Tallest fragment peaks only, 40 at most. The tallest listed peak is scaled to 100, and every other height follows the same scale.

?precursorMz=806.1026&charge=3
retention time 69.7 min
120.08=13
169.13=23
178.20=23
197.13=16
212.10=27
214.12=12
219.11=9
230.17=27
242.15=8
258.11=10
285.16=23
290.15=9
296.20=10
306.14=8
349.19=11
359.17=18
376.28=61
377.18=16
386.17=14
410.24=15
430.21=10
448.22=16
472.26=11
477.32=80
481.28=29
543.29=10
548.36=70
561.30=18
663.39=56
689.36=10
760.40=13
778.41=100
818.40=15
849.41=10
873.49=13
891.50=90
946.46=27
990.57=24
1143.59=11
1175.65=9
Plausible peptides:
* ASAFALQEQPVVNAVIDDATK[TMT6plex]	very high, 99%
Modified residues: a TMT 6/10/11-plex tag on K21
Calculated mass: 2415.2848 Da
Matched intensity: 94%
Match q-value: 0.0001
Species: Mus musculus
Peak identities:
120.08: Imm-F
169.13: int. PV-CO
197.13: int. PV
212.10: b3-H2O+
214.12: int. VN
219.11: int. AF
230.17: whole tag
242.15: int. LQ
258.11: int. QE
285.16: int. VNA
290.15: int. AFA
296.20: int. PVV
306.14: int. SAF
349.19: a4+
359.17: b4-H2O+
376.28: y1+
377.18: b4+
386.17: int. QEQ
410.24: int. PVVN
430.21: b5-H2O+
448.22: b5+
477.32: y2+
481.28: int. PVVNA
543.29: b6-H2O+
548.36: y3+
561.30: b6+
663.39: y4+
689.36: b7+
760.40: y5-H2O+
778.41: y5+
818.40: b8+
873.49: y6-H2O+
891.50: y6+
946.46: b9+
990.57: y7+
1175.65: y9+

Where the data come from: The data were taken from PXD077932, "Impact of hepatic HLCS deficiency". Organism(s): Mus musculus. The proteins were cleaved with trypsin. Acquisition: HCD on Orbitrap Fusion Lumos.